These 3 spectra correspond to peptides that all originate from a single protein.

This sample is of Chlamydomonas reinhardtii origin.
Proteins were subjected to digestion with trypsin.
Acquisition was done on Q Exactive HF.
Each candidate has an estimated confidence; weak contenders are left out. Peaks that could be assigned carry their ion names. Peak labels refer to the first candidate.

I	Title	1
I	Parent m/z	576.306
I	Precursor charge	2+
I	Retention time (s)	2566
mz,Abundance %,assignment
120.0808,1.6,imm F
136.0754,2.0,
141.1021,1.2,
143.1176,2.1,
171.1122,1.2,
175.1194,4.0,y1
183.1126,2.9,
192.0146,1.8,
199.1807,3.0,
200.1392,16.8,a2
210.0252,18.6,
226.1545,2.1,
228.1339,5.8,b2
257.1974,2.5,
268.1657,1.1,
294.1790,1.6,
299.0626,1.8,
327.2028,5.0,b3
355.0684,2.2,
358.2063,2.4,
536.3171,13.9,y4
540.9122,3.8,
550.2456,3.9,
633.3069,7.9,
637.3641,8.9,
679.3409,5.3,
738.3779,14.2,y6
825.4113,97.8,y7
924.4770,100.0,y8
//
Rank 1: NLVSSDLFTR (confidence 99%)

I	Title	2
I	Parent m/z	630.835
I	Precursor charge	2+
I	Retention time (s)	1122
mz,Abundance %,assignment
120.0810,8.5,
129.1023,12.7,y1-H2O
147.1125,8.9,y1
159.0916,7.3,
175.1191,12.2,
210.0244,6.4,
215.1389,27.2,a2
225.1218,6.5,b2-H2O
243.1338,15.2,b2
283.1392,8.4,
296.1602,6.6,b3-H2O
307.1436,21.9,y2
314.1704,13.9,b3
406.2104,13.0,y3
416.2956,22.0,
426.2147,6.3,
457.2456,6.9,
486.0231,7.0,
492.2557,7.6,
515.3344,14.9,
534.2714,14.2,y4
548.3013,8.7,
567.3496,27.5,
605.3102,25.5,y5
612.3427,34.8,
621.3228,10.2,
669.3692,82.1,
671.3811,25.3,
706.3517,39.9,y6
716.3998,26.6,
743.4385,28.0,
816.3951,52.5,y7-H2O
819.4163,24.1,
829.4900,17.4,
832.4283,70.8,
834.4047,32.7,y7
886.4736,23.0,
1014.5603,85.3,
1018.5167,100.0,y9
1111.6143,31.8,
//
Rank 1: ELALQTAQVC(cam)K (confidence 99%)

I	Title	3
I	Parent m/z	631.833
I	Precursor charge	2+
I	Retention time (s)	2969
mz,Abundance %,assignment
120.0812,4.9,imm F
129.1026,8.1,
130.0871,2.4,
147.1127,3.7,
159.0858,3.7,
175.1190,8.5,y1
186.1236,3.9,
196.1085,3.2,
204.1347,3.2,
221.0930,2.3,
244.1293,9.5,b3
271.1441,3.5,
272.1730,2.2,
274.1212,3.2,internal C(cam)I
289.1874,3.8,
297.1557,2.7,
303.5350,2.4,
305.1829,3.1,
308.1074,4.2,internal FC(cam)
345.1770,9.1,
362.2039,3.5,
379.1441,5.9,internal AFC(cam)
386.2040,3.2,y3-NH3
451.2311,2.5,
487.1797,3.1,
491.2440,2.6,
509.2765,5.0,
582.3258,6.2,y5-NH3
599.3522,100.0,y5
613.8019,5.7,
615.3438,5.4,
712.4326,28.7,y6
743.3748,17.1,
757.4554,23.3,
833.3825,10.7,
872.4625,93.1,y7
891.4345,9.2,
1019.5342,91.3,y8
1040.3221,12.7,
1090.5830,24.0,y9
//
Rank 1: TAAFC(cam)IPVVER (confidence 99%)

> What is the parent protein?
RNA helicase (CHLRE_04g223850v5, A8IT25).

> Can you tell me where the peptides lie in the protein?
TAAFCIPVVER (82-92), ELALQTAQVCK (110-120), NLVSSDLFTR (321-330).

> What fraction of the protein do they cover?
That is 32 of 405 residues, so 8%.